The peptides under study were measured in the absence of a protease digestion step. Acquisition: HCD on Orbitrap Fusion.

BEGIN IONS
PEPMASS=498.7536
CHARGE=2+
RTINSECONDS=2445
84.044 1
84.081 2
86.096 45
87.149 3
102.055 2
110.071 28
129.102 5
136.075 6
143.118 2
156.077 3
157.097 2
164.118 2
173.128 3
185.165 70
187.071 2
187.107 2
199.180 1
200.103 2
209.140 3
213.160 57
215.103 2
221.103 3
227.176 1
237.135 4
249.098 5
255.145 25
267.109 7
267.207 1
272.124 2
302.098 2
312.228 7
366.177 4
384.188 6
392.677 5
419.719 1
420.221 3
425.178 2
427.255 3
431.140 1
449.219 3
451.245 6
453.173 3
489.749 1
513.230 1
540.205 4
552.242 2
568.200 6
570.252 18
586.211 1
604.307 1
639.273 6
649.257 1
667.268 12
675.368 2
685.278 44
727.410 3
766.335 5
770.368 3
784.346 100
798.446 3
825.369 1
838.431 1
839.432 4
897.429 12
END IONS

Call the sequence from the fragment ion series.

The uncharged mass of the precursor at m/z 498.7536 (2+) is 995.493 Da.

y ions, from the C-terminus, starting at water plus a proton (19.018):
y2 255.145: +236.127 = a gap, perhaps H + V
y3 384.188: +129.043 = E
y4 513.230: +129.042 = E
y5 570.252: +57.022 = G
y6 685.278: +115.026 = D
y7 784.346: +99.068 = V
y8 897.429: +113.083 = L/I
End of the y ladder to MH+: 99.07 = V

In the b series, reading runs from the N-terminus and begins at a proton (1.007):
b2 213.160: +212.153 = a gap, perhaps L/I + V
b3 312.228: +99.068 = V
b4 427.255: +115.027 = D

These singly charged ions give only part of the sequence: VLVDGEE[236.127 Da]. I and L are not distinguished.

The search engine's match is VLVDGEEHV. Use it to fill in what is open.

236.127 Da is HV, whose residues add up to 236.127.
Its calculated mass is 995.492 Da, and the precursor gives 995.493.

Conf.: 0.99
Assignments: 84.04 = immonium E-H2O, 86.10 = immonium L/I, 102.06 = immonium E, 110.07 = immonium H, 185.17 = a2, 187.07 = int. GE, 187.11 = int. VD-CO, 213.16 = b2, 215.10 = int. VD, 237.14 = y2-H2O, 249.10 = int. EH-H2O, 255.15 = y2, 267.11 = int. EH, 272.12 = int. VDG, 302.10 = int. DGE, 312.23 = b3, 366.18 = y3-H2O, 384.19 = y3, 392.68 = y7(2+), 427.26 = b4, 431.14 = int. DGEE, 449.22 = y8(2+), 453.17 = int. GEEH, 489.75 = p-H2O(2+), 513.23 = y4, 552.24 = y5-H2O, 570.25 = y5, 667.27 = y6-H2O, 685.28 = y6, 766.34 = y7-H2O, 784.35 = y7, 897.43 = y8